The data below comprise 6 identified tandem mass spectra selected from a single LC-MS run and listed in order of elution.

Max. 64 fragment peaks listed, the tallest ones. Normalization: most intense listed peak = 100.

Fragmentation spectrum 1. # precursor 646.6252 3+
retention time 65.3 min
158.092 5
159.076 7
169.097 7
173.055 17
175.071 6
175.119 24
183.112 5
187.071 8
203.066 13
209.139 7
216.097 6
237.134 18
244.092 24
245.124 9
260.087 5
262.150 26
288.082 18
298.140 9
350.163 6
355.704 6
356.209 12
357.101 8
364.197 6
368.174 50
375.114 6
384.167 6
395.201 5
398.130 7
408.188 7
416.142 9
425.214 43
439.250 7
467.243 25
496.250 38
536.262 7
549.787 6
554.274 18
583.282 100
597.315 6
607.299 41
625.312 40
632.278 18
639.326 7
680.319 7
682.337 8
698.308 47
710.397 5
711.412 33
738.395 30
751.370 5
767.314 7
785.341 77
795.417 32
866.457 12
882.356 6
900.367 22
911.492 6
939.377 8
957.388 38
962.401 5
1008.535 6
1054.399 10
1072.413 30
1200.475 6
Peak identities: y1-NH3 (158.092) | int(SA) (159.076) | int(DG) (173.055) | int(DS-CO) (175.071) | y1 (175.119) | int(AD) (187.071) | int(DS) (203.066) | int(VH-CO) (209.139) | int(VH) (237.134) | int(GAD) (244.092) | y2-NH3 (245.124) | int(GDS) (260.087) | y2 (262.150) | int(DGD) (288.082) | b3-H2O (350.163) | b3 (368.174) | int(DGDS) (375.114) | y7-H2O(2+) (384.167) | int(HVSA) (395.201) | y3-NH3 (408.188) | y3 (425.214) | a4 (439.250) | b4 (467.243) | y4 (496.250) | b5-H2O (536.262) | b5 (554.274) | y5 (583.282) | a6 (597.315) | b6-H2O (607.299) | b6 (625.312) | y6 (698.308) | a7 (710.397) | b7 (738.395) | y7 (785.341) | b8 (795.417) | b9 (866.457) | y8-H2O (882.356) | y8 (900.367) | y9-H2O (939.377) | y9 (957.388) | y10-H2O (1054.399) | y10 (1072.413) | y12 (1200.475)
Best candidate: MVHVSAIGADGDSDSAYSR
Estimated probability: 99%
Calculated mass: 1936.8585 Da

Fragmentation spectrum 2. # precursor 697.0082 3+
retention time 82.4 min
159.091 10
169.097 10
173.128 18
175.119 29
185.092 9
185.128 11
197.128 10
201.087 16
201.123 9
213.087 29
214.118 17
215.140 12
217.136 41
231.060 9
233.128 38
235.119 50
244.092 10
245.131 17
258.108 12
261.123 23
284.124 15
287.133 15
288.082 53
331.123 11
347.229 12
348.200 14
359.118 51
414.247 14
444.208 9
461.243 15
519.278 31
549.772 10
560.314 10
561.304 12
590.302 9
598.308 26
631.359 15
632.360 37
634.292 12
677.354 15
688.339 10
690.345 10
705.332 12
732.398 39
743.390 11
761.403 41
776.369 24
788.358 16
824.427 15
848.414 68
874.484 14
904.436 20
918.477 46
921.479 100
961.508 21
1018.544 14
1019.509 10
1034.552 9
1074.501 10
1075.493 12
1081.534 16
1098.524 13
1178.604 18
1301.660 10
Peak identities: a2 (217.136) | int(DAG) (244.092) | b2 (245.131) | int(PDA) (284.124) | int(TGQ) (287.133) | int(DAGS) (331.123) | y3 (347.229) | y5 (519.278) | y6 (632.360) | y7-H2O (743.390) | y7 (761.403) | b7 (788.358) | y8 (874.484) | y9 (961.508) | y10 (1018.544) | y13 (1301.660)
Best candidate: MITGQEQPDAGSIEIGDTVK
Estimated probability: 90%
Calculated mass: 2088.0045 Da

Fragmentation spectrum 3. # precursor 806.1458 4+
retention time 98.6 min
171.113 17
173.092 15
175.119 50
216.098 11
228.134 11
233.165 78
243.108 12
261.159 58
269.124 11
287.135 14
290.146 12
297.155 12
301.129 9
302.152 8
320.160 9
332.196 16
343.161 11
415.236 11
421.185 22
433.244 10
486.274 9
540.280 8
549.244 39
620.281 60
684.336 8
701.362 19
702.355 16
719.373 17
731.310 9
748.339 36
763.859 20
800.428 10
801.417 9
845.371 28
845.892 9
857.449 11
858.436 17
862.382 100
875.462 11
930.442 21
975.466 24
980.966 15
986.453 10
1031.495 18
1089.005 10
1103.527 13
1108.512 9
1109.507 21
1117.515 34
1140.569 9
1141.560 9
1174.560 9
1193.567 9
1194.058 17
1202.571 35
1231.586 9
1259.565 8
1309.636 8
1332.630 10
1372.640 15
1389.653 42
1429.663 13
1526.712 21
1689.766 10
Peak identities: int(GL) (171.113) | int(AT) (173.092) | y1 (175.119) | int(NT) (216.098) | int(IN) (228.134) | a2 (233.165) | int(NQ) (243.108) | b2 (261.159) | int(TAN-H2O) (269.124) | int(TAN) (287.135) | y2 (290.146) | int(YH) (301.129) | int(FAT) (320.160) | b3 (332.196) | int(GLGD) (343.161) | b4-H2O (415.236) | y3 (421.185) | b4 (433.244) | b5-H2O (486.274) | y4 (549.244) | y5 (620.281) | b7-H2O (701.362) | b7 (719.373) | y6-NH3 (731.310) | y6 (748.339) | y13(2+) (763.859) | b8-H2O (800.428) | b8-NH3 (801.417) | b9-H2O (857.449) | b9-NH3 (858.436) | y7 (862.382) | b9 (875.462) | y16(2+) (930.442) | y8 (975.466) | y17(2+) (980.966) | y18(2+) (1031.495) | y19(2+) (1089.005) | y9 (1103.527) | y20-H2O(2+) (1108.512) | y20(2+) (1117.515) | y22-H2O(2+) (1193.567) | y22-NH3(2+) (1194.058) | y22(2+) (1202.571) | y10 (1231.586) | y11 (1332.630) | y12 (1389.653) | y13 (1526.712) | y14 (1689.766)
Best candidate: LFATANTVGLGDTTGLYHGTQQINQAQMDR
Estimated probability: 99%
Calculated mass: 3220.5571 Da

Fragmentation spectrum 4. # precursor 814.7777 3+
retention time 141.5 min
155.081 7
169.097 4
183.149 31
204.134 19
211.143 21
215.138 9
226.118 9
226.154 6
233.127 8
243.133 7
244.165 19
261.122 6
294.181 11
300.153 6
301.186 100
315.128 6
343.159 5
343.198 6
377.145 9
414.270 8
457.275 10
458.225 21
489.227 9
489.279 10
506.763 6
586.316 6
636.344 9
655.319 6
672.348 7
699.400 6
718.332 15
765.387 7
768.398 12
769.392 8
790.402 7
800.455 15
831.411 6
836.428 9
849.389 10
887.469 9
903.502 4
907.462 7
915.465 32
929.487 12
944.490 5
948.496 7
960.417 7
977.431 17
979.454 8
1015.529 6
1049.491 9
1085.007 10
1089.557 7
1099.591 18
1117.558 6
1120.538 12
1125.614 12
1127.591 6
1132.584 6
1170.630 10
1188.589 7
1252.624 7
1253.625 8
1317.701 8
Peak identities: y2-H2O (226.154) | y2 (244.165) | int(GLE) (300.153) | y3 (301.186) | int(EGVG) (343.159) | y5 (457.275) | b9(2+) (506.763) | y6 (586.316) | b6 (655.319) | b12(2+) (672.348) | y7 (699.400) | b7 (768.398) | y8 (800.455) | a8 (887.469) | b8 (915.465) | y9 (929.487) | y11 (1099.591) | b10 (1125.614) | y12 (1170.630) | y13 (1317.701)
Best candidate: SGRPEQLFPLFAGLETLEGVGPK
Estimated probability: 90%
Calculated mass: 2441.2955 Da
Probable second peptide in the scan: DKVDPYMQPLYDALNDFLPGK (3+, m/z 813.73): y2 (204.134) | b3 (343.198) | y4 (414.270) | b4 (458.225) | y7 (790.402) | b8 (977.431) | y10 (1089.557) | y11 (1252.624)

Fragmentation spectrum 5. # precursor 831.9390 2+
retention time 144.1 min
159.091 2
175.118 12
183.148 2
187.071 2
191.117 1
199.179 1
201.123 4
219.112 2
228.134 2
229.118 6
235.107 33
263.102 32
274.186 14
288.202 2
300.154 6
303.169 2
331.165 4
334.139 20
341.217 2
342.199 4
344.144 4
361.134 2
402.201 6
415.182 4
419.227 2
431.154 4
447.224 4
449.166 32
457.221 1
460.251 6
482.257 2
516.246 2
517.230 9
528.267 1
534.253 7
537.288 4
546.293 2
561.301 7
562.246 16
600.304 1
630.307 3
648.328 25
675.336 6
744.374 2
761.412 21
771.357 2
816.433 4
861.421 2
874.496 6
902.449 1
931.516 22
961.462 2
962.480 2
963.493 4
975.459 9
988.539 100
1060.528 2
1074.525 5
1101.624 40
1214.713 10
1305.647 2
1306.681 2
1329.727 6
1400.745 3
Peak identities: y1 (175.118) | int(AD) (187.071) | int(FA-CO) (191.117) | int(LS) (201.123) | int(FA) (219.112) | int(LGG) (228.134) | int(DL) (229.118) | a2 (235.107) | b2 (263.102) | y2 (274.186) | int(ADL) (300.154) | b3 (334.139) | int(LLGG) (341.217) | int(DLL) (342.199) | b4-H2O (431.154) | int(FADL) (447.224) | b4 (449.166) | y4 (460.251) | a5 (534.253) | y5 (561.301) | b5 (562.246) | y6 (648.328) | b6 (675.336) | y7 (761.412) | b8-H2O (771.357) | y8 (874.496) | y9 (931.516) | y10 (988.539) | y11 (1101.624) | y12 (1214.713) | y13 (1329.727)
Best candidate: DFADLLGGLLSTGEVR
Estimated probability: 99%
Calculated mass: 1661.8625 Da
Probable second peptide in the scan: RPAYLTNFLDNLVNWENVASR (3+, m/z 831.43): b7 (816.433) | y7 (861.421) | y8 (975.459) | y9 (1074.525) | b11 (1305.647)

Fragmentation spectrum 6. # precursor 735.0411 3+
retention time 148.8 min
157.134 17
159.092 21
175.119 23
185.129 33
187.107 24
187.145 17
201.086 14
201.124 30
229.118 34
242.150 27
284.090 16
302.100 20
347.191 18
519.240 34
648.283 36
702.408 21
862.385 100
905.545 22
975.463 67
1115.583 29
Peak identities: a2 (157.134) | b2 (185.129) | int(AE) (201.086) | int(DI-CO) (201.124) | int(DI) (229.118) | b3 (242.150) | int(ADD) (302.100) | y3 (347.191) | y5 (519.240) | y6 (648.283) | y8 (862.385) | y9 (975.463) | b11 (1115.583)
Best candidate: ALGLAFQIADDILDVEGDAEK
Estimated probability: 90%
Calculated mass: 2202.1056 Da

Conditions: The study covers Alteromonas macleodii and Ruegeria pomeroyi DSS-3. Recorded for this sample: strain: DSS-3; material: cells; medium: acetate. The protein sample was treated with trypsin for digestion. Instrument = Orbitrap Fusion.